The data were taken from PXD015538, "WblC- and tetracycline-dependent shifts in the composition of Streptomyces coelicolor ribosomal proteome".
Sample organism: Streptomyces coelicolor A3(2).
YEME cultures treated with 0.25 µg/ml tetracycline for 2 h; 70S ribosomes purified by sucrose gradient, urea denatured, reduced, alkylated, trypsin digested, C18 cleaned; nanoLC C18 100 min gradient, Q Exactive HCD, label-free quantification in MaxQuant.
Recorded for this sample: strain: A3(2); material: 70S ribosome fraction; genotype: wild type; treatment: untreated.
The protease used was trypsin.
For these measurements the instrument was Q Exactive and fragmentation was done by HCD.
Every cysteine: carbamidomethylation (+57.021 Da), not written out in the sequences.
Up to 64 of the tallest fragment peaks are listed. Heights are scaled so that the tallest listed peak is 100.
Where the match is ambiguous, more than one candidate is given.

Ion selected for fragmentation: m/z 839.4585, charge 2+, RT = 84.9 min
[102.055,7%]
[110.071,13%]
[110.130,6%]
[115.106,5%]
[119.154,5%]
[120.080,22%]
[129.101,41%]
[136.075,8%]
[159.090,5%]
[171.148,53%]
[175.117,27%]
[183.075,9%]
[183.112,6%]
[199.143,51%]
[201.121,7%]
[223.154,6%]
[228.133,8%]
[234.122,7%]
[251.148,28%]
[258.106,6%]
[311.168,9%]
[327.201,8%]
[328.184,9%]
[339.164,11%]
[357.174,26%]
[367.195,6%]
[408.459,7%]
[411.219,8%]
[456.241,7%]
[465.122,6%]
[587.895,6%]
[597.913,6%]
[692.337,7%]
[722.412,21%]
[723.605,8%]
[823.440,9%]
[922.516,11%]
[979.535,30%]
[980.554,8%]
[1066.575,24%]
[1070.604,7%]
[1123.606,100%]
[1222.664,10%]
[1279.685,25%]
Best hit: VVEAGVGSGSLSSFLLR 99%
Bond coverage: 10 of 16
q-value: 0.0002
Neutral mass: 1676.902 Da
Residues the ladder does not order: S10-L11, S12-L16
Matched peaks: 1123.606 -> y11; 171.148 -> a2; 199.143 -> b2; 979.535 -> y9; 175.117 -> y1; 357.174 -> int VEAG; 1279.685 -> y13; 1066.575 -> y10; 120.080 -> immonium F; 722.412 -> y6; 922.516 -> y8; 1222.664 -> y12; 328.184 -> b3; 228.133 -> int AGV; 456.241 -> b5; 102.055 -> immonium E; 201.121 -> int SL; 183.112 -> int SL-H2O; 258.106 -> int EAG